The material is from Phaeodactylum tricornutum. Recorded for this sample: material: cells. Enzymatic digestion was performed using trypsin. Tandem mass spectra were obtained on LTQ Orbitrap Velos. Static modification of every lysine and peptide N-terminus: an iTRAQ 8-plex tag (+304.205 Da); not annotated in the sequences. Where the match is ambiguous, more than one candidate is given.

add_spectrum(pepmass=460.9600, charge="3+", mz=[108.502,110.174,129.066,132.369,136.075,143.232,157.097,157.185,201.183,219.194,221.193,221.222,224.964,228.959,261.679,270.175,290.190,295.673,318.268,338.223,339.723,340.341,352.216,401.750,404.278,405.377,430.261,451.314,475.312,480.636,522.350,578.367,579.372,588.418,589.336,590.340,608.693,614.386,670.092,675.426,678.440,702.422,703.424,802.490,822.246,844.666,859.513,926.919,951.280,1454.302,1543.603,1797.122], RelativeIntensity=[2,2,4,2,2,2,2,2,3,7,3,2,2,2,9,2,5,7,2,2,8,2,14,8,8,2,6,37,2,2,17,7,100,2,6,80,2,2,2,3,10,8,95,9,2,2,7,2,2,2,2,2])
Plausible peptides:
1. VADLVGAK (almost certain)
Monoisotopic mass: 1379.8598 Da
Precursor mass error: -1.2 ppm
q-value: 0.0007
Observed mass: 1379.858 Da
Peaks accounted for:
y1: 451.314
y2: 522.350
y2²⁺: 261.679
y3: 579.372
y3²⁺: 290.190
y4: 678.440
y4²⁺: 339.723
b1: 404.278
b2: 475.312
b3: 590.340
b4: 703.424
b5: 802.490
b6: 859.513
a4: 675.426
int GA: 129.066
int VG: 157.097